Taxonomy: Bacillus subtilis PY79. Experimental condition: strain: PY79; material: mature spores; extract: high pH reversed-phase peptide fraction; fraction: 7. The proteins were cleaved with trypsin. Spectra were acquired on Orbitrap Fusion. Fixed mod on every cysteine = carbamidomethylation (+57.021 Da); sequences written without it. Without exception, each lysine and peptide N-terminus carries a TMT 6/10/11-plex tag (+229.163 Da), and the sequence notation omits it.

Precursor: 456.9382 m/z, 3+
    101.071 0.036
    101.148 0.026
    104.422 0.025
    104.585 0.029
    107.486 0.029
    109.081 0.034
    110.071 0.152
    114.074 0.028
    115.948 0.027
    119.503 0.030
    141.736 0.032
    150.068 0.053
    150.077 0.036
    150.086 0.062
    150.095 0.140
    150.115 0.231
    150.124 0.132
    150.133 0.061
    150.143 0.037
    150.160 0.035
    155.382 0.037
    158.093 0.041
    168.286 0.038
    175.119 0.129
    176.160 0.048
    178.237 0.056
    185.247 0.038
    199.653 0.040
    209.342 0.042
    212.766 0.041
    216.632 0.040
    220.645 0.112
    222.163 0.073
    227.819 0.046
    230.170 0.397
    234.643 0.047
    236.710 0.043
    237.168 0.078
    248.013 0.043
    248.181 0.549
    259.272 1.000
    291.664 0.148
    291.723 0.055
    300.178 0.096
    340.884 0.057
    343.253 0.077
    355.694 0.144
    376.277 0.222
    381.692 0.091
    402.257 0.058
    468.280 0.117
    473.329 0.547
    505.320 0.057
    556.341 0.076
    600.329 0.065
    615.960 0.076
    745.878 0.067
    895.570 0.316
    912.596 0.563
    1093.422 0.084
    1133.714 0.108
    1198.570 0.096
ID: THNQSVPK
Certainty: 90%
PTMs: only the fixed ones; Elemental formula: C54[13C]8H103N15[15N]2O17; Precursor error: +0.1 ppm; Explained intensity: 26%; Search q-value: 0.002; Observed mass: 1367.793 Da
Labelled peaks:
    101.071 0.036 immonium Q
    101.148 0.026 none
    104.422 0.025 none
    104.585 0.029 none
    107.486 0.029 none
    109.081 0.034 none
    110.071 0.152 immonium H
    114.074 0.028 none
    115.948 0.027 none
    119.503 0.030 none
    141.736 0.032 none
    150.068 0.053 none
    150.077 0.036 none
    150.086 0.062 none
    150.095 0.140 none
    150.115 0.231 none
    150.124 0.132 none
    150.133 0.061 none
    150.143 0.037 none
    150.160 0.035 none
    155.382 0.037 none
    158.093 0.041 none
    168.286 0.038 none
    175.119 0.129 none
    176.160 0.048 none
    178.237 0.056 none
    185.247 0.038 none
    199.653 0.040 none
    209.342 0.042 none
    212.766 0.041 none
    216.632 0.040 none
    220.645 0.112 none
    222.163 0.073 none
    227.819 0.046 none
    230.170 0.397 intact tag
    234.643 0.047 b2 2+
    236.710 0.043 none
    237.168 0.078 y2 2+
    248.013 0.043 none
    248.181 0.549 none
    259.272 1.000 none
    291.664 0.148 b3 2+
    291.723 0.055 none
    300.178 0.096 none
    340.884 0.057 none
    343.253 0.077 none
    355.694 0.144 b4 2+
    376.277 0.222 y1
    381.692 0.091 none
    402.257 0.058 none
    468.280 0.117 b2
    473.329 0.547 y2
    505.320 0.057 none
    556.341 0.076 none
    600.329 0.065 none
    615.960 0.076 none
    745.878 0.067 none
    895.570 0.316 none
    912.596 0.563 none
    1093.422 0.084 none
    1133.714 0.108 none
    1198.570 0.096 none